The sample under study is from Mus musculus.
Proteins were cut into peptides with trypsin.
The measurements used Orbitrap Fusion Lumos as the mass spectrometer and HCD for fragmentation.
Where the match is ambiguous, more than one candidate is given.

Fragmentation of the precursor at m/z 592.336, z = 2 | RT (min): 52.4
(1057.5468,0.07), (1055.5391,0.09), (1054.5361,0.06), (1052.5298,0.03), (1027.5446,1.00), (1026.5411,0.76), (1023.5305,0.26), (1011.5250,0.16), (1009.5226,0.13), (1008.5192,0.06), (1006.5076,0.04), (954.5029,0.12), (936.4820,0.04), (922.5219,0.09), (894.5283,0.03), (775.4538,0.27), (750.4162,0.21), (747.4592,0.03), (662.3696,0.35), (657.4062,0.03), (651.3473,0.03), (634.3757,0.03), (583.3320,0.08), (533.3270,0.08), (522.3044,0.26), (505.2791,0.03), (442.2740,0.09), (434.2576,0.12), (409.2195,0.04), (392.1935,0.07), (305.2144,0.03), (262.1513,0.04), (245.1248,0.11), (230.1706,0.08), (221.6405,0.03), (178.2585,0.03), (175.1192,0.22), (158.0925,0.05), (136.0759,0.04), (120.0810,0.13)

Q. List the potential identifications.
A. (tmtpro)-EVELFSR
Probability: 0.99

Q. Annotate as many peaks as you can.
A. Imm-F = 120.0810, y1-NH3 = 158.0925, y1 = 175.1192, y2-NH3 = 245.1248, y2 = 262.1513, intact tag = 305.2144, y3-NH3 = 392.1935, y3 = 409.2195, b1 = 434.2576, y4-NH3 = 505.2791, y4 = 522.3044, b2 = 533.3270, prec-H2O^2 = 583.3320, a3 = 634.3757, y5 = 651.3473, b3 = 662.3696, a4 = 747.4592, y6 = 750.4162, b4 = 775.4538, a5 = 894.5283, b5 = 922.5219

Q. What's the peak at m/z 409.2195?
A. m/z 409.2195: y3, the last 3 residues (FSR), charge 1+.